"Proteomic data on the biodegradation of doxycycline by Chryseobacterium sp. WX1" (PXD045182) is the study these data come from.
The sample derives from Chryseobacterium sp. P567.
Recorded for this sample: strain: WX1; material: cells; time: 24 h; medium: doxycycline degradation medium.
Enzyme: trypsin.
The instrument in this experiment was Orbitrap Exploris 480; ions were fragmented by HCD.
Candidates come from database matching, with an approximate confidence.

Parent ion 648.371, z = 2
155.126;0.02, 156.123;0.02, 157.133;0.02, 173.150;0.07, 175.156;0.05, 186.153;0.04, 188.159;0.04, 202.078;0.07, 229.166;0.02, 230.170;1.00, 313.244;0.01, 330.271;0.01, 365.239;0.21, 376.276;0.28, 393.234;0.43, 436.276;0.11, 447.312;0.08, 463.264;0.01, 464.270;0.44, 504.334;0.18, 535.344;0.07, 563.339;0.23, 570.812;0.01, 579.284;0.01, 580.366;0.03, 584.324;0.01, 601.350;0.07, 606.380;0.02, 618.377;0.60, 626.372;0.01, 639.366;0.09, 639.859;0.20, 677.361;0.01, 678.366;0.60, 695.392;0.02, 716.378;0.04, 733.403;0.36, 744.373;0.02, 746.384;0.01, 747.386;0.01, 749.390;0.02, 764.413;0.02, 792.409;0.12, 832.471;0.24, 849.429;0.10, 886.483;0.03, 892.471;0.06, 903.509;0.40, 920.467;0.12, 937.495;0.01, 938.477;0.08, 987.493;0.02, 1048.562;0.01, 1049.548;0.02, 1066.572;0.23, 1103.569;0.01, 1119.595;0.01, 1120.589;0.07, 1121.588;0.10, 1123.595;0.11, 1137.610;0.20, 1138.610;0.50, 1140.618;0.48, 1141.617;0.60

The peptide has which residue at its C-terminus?
It is lysine (K).

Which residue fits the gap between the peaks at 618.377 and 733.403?
The separation is 115.026, consistent with aspartate (D) at residue mass 115.027.

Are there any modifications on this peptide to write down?
Yes, it bears a TMT 6/10/11-plex tag on the N-terminus and a TMT 6/10/11-plex tag on K8.

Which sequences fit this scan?
(tmt)-YAVDNGAK(tmt)
Match confidence: secure, 99%
Other contenders: n/a

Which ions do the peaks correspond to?
cleaved tag 230.170; a1 365.239; y1 376.276; b1 393.234; a2 436.276; y2 447.312; b2 464.270; y3 504.334; a3 535.344; b3 563.339; y4-NH3 601.350; y4 618.377; precursor-H2O(2+) 639.366; precursor-NH3(2+) 639.859; b4 678.366; y5-NH3 716.378; y5 733.403; a5 764.413; b5 792.409; y6 832.471; b6 849.429; y7-NH3 886.483; a7 892.471; y7 903.509; b7 920.467

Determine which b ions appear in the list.
b1, b2, b3, b4, b5, b6 and b7.

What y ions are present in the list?
y1, y2, y3, y4, y5, y6 and y7.